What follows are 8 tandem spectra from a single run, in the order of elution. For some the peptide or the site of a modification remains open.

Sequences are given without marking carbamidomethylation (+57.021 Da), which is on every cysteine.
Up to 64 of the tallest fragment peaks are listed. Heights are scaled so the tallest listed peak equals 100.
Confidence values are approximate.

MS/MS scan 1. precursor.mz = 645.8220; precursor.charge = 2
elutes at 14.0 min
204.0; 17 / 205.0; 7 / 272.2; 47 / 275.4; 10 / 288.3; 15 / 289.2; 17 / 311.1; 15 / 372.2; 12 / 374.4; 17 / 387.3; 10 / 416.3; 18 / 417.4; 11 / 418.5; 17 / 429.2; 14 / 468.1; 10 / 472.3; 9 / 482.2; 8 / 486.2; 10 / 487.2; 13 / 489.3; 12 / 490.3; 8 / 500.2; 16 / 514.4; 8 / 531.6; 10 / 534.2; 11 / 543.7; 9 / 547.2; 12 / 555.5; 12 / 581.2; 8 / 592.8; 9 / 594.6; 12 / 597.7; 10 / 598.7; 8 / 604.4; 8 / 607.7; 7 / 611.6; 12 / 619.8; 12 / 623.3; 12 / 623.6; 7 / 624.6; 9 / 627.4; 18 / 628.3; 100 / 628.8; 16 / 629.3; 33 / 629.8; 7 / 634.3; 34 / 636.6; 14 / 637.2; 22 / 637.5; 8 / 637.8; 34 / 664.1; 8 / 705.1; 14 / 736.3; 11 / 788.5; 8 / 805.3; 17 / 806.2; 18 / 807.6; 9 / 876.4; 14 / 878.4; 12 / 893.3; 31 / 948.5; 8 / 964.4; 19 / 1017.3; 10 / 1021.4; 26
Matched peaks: no assignments
Top hit: no confident match

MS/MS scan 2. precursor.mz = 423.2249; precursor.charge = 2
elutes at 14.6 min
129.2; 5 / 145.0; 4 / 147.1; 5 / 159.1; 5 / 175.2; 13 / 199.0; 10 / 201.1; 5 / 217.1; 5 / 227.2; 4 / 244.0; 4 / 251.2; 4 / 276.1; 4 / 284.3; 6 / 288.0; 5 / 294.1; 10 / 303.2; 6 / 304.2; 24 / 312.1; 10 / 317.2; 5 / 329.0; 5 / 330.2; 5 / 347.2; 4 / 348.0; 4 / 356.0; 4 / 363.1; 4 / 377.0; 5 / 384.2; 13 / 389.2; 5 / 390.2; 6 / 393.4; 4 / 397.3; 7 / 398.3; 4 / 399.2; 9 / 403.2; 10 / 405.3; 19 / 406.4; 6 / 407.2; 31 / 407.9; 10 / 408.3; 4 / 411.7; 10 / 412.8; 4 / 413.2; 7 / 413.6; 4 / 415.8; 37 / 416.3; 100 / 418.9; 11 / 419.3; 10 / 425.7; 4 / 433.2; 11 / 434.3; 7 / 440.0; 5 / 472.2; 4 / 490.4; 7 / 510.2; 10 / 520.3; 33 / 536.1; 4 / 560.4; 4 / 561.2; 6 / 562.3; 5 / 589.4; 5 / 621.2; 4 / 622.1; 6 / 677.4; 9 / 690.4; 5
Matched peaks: no assignments
Top hit: none found

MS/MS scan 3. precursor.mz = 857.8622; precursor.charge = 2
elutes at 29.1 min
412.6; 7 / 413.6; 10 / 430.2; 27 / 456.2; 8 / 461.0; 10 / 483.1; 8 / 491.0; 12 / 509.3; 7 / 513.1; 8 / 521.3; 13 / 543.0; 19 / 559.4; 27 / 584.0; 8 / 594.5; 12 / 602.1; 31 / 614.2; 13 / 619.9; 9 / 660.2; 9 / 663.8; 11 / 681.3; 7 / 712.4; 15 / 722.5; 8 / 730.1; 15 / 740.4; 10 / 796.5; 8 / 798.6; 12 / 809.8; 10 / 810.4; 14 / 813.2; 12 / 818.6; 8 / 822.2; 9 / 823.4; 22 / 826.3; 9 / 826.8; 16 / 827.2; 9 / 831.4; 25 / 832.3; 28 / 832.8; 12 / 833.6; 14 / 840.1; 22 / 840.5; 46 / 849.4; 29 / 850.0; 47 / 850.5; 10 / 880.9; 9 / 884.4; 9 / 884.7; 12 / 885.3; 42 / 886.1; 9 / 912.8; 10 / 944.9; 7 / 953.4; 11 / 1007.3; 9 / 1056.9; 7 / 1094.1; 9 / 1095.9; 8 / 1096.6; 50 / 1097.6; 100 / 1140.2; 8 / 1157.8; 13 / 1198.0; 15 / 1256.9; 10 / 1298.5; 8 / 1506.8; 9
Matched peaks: no assignments
Top hit: not identified

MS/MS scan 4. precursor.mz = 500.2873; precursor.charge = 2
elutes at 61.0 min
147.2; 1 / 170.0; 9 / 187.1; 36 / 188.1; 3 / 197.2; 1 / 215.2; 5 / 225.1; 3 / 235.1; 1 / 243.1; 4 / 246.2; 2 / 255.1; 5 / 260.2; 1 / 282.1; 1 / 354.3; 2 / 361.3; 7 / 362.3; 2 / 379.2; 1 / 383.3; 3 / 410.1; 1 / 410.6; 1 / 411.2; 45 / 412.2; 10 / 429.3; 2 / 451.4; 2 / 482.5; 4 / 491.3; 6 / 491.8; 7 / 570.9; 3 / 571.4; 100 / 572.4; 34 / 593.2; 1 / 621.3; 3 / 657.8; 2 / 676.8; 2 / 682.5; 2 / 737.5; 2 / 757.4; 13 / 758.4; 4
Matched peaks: 260.2 y2+, 361.3 y3+, 571.4 y5+, 757.4 y7+, 243.1 b2+, 429.3 b4+, 225.1 b2-H2O+, 411.2 b4-H2O+, 621.3 b6-H2O+, 215.2 a2+, 491.3 prec-H2O++, 362.3 y3+ isotope, 412.2 b4-H2O+ isotope, 572.4 y5+ isotope, 758.4 y7+ isotope
Top hit: EIGEPITIK [0.90]
Formula: C45H78N10O15

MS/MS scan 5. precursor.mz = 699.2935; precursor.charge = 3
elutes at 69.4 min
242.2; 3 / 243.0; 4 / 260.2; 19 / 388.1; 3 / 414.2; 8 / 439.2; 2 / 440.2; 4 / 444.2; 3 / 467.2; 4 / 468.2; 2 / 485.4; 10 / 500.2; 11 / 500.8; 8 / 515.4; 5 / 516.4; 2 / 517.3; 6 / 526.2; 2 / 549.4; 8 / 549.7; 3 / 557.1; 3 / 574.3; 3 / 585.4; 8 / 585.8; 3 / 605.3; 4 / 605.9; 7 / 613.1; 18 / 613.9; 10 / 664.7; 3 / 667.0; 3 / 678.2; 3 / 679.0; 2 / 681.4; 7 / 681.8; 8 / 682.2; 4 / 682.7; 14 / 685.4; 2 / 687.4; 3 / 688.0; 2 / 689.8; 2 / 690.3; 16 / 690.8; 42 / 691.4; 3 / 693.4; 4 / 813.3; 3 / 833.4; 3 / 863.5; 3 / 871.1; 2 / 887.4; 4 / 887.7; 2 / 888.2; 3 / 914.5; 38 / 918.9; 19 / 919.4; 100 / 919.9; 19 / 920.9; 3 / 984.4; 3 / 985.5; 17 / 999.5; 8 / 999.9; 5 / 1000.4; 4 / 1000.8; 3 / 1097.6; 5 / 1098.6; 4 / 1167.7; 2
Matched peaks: no assignments
Top hit: unidentified

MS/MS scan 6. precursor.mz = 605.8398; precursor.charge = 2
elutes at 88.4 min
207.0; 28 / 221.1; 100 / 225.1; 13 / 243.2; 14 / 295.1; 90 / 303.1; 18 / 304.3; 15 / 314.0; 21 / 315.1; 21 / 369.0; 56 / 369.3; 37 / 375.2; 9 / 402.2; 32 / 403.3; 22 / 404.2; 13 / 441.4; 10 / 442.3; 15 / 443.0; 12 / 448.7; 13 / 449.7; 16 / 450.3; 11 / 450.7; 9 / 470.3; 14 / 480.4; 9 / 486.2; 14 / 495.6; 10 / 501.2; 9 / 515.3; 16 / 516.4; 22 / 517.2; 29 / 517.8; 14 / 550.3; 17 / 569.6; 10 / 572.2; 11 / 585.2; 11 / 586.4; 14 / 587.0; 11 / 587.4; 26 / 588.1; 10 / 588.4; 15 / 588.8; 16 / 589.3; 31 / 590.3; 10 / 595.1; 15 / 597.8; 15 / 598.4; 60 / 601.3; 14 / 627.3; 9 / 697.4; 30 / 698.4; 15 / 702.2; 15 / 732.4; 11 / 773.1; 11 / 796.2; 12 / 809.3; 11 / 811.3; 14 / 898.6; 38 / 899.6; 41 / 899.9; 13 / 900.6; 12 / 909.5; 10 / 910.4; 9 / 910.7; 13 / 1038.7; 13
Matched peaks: no assignments
Top hit: no peptide assigned

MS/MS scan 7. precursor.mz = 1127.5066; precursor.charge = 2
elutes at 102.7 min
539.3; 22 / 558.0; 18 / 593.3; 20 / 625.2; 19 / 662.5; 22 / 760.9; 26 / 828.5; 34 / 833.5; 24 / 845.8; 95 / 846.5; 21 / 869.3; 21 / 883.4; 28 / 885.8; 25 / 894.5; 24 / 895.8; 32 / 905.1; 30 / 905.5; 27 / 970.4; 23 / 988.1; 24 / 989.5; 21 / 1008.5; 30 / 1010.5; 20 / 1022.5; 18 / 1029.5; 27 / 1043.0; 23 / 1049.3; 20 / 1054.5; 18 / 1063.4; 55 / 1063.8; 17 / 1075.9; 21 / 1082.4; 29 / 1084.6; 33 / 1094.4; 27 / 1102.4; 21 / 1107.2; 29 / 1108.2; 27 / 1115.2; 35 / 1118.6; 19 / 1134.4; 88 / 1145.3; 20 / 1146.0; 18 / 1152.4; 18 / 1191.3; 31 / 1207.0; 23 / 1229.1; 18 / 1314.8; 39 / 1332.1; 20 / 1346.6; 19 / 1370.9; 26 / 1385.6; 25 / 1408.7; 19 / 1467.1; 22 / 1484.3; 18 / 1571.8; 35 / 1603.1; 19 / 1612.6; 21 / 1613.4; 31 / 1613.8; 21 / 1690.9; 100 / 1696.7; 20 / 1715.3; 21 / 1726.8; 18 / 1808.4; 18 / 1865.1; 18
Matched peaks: no assignments
Top hit: no confident match

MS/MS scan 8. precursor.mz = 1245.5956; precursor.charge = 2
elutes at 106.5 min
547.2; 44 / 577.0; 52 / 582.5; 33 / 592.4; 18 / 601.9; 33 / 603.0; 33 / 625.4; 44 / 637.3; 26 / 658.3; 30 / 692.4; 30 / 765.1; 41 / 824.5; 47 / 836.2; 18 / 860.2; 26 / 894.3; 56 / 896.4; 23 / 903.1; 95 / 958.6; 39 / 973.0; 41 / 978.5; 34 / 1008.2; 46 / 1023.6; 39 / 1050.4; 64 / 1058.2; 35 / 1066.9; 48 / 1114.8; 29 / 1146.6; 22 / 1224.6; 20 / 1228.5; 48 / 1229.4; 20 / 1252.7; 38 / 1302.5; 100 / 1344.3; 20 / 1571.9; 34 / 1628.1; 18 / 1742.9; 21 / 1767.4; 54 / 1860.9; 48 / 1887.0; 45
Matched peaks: no assignments
Top hit: no confident match

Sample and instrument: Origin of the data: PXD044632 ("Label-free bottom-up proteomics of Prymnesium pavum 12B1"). The sample was obtained from Prymnesium parvum. Recorded for this sample: strain: 12B1; material: lyophilized cell pellet; extract: tryptic peptides (urea/SDS lysate). Proteins were cut into peptides with trypsin. The spectra come from Orbitrap Fusion, and fragmentation was by CID. Fragment m/z values are accurate only to about 0.5.